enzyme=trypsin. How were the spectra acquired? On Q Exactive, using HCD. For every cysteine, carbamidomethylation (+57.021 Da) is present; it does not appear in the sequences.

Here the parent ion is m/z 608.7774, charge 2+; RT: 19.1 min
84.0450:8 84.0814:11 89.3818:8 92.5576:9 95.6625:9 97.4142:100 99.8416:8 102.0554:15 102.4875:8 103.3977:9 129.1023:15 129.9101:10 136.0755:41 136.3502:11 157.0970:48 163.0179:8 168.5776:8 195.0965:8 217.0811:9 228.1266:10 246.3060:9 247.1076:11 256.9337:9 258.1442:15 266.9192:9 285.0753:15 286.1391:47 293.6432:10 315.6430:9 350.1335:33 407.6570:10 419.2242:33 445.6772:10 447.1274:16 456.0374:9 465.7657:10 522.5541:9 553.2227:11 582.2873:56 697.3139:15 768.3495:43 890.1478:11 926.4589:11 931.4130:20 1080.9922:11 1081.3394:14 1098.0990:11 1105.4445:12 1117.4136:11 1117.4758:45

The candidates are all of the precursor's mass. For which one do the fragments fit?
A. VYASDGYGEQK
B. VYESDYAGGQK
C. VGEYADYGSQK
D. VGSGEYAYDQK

C. Matching b and y ions: 1 for A, 1 for B, 8 for C and 2 for D.

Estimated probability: 99%
Identified fragments:
mz,ion
419.2242,y4
582.2873,y5
697.3139,y6
768.3495,y7
931.4130,y8
1117.4758,y10
157.0970,b2
286.1391,b3
129.1023,a2
258.1442,a3
350.1335,internal-GEY
84.0450,Imm-E-H2O
84.0814,Imm-K-NH3
102.0554,Imm-E
136.0755,Imm-Y